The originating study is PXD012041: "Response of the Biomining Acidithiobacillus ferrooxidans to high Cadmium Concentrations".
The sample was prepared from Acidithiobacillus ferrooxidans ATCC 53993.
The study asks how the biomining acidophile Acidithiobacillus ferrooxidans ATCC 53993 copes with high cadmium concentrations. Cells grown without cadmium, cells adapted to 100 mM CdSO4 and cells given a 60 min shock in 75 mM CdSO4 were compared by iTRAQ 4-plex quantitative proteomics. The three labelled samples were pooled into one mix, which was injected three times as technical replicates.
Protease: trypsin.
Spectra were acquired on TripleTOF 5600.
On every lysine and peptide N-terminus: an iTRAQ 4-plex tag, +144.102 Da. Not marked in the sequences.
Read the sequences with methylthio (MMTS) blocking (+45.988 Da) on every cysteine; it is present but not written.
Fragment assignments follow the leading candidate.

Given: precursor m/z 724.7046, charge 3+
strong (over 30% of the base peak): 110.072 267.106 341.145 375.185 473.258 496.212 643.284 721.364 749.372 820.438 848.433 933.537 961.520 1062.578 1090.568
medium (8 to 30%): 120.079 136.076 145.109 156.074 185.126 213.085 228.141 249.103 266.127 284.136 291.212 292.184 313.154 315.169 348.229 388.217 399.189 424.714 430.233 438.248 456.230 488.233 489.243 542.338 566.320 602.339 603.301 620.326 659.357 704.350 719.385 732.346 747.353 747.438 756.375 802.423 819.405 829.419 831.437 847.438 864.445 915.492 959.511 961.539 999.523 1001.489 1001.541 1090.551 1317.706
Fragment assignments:
imm(H) 110.072
imm(F) 120.079
tag ion 145.109
y1+ 156.074
internal PD 213.085
y2-H2O+ 266.127
y2-NH3+ 267.106
y2+ 284.136
internal PDQ 341.145
b5++ 375.185
b6++ 424.714
b3-NH3+ 456.230
b3+ 473.258
y4+ 496.212
b9++ 602.339
b4-NH3+ 603.301
b4+ 620.326
y5+ 643.284
b10++ 659.357
b5-NH3+ 732.346
b5+ 749.372
y6+ 756.375
a6+ 820.438
b6+ 848.433
b7+ 961.520
b8+ 1090.568
b10+ 1317.706
Leading candidate: RGDFEVLELNVLFPDQH (0.99)
Chemical formula: C96[13C]3H150N25[15N]O29
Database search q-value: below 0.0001
Source protein: Cell division topological specificity factor (minE, B5EJ75)
Protein's organism: Acidithiobacillus ferrooxidans
Observed mass: 2171.092 Da
Residues the ladder does not order: R1-D3, P14-D15